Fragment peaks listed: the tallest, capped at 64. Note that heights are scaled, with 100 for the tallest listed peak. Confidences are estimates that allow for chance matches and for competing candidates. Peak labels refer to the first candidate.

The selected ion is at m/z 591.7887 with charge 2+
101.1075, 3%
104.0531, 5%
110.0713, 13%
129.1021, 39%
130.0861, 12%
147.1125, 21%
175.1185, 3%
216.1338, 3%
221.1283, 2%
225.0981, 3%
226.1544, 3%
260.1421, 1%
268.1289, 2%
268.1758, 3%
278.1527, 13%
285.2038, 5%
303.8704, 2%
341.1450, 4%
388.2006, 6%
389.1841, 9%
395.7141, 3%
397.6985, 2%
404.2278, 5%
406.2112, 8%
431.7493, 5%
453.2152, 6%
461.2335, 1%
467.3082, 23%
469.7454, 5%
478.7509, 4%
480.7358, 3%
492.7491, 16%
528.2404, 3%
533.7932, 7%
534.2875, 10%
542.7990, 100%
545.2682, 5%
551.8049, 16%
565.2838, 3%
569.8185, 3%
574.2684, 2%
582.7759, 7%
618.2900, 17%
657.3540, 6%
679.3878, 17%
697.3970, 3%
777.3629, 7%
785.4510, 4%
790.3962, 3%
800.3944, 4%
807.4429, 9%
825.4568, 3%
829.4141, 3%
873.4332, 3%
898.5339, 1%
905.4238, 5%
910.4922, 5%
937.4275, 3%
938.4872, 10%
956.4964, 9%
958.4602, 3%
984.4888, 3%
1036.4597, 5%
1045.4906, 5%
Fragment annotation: 147.1125 -> y1 +K; 278.1527 -> y2 +M; 406.2112 -> y3 +Q; 618.2900 -> y5 +PD; 285.2038 -> b2 +KR; 565.2838 -> b4 +LS(+79.97); 777.3629 -> b6 +PD; 389.1841 -> b6^2; 905.4238 -> b7 +Q; 453.2152 -> b7^2; 1036.4597 -> b8 +M; 129.1021 -> y1-H2O; 130.0861 -> y1-NH3; 260.1421 -> y2-H2O; 388.2006 -> y3-H2O; 800.3944 -> y7-H3PO4; 956.4964 -> y8-H3PO4; 478.7509 -> y8-H3PO4^2; 268.1758 -> b2-NH3; 467.3082 -> b4-H3PO4; 679.3878 -> b6-H3PO4; 807.4429 -> b7-H3PO4; 404.2278 -> b7-H3PO4^2; 938.4872 -> b8-H3PO4; 469.7454 -> b8-H3PO4^2; 101.1075 -> a1; 542.7990 -> precursor-H3PO4^2; 341.1450 -> internal PDQ; 104.0531 -> M immonium
Best candidate: KRLS(+79.97)PDQMK [firm, 98%]
Modified residues: phosphorylation on S4
Formula: C46H84N15O17PS
Cleavages seen: 5 of 8
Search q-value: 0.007
From protein: Myopalladin (MYPN, Q86TC9)
Residues: 98-106
Species: Homo sapiens
Measured neutral mass: 1181.563 Da
Residues whose order the peaks leave open: K1-R2, L3-S4, P5-D6

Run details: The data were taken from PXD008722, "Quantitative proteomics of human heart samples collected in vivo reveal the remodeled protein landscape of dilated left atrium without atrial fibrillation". Sample source (organism): Homo sapiens. Recorded for this sample: material: right atrium biopsy; clinical group: mitral valve regurgitation; fraction: 9. The protein sample was treated with trypsin for digestion. The spectra come from Q Exactive, and fragmentation was by HCD.